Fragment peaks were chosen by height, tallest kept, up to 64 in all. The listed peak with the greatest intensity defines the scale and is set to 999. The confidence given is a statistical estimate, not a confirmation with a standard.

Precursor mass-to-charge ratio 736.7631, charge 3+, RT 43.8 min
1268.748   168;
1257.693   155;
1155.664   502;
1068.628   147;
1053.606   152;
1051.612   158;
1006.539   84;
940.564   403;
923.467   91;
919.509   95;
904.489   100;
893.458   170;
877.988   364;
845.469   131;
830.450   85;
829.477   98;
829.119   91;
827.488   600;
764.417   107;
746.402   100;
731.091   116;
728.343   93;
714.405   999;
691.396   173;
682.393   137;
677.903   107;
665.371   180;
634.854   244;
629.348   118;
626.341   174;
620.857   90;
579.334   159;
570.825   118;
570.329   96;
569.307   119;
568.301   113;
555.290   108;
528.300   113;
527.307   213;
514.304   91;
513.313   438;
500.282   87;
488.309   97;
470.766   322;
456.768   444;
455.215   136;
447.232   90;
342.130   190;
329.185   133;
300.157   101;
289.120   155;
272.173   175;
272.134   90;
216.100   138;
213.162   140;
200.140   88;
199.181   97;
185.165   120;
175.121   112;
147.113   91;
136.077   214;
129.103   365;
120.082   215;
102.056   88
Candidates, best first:
1. RDQKIGEILSQILPEDLLK (confidence 99%)
Modifications: none
Chemical formula: C98H170N26O31
Precursor error: +6.8 ppm
Order taken from the database: R1-D2, Q3-I8, P14-E15, D16-L18
Interpreted peaks:
- y1, 147.113
- y4, 488.309
- y6, 714.405
- y7, 827.488
- y8, 940.564
- y9, 1068.628
- y10, 1155.664
- y11, 1268.748
- b2, 272.134
- b8^2, 470.766
- b9, 1053.606
- b9^2, 527.307
- b10^2, 570.825
- b11^2, 634.854
- b12^2, 691.396
- y1-H2O, 129.103
- y9-NH3, 1051.612
- b11-NH3^2, 626.341
- b12-H2O^2, 682.393
- p-NH3^3, 731.091
- internal SQ, 216.100
- internal IGE, 300.157
- internal LSQ, 329.185
- internal PED, 342.130
- internal LPED, 455.215
- internal PEDLL, 568.301
- imm(E), 102.056

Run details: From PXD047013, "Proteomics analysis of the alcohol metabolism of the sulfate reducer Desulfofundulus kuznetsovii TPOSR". Sample organism: Desulfofundulus sp. TPOSR. Sample details: strain: TPOSR (DSM 110707); genome: GCF_011393055.1; material: cells; treatment: lactate (20 mM) as electron donor; time: mid-exponential phase. The sample was digested using trypsin. Spectra were acquired by HCD fragmentation; the instrument was Orbitrap Exploris 480.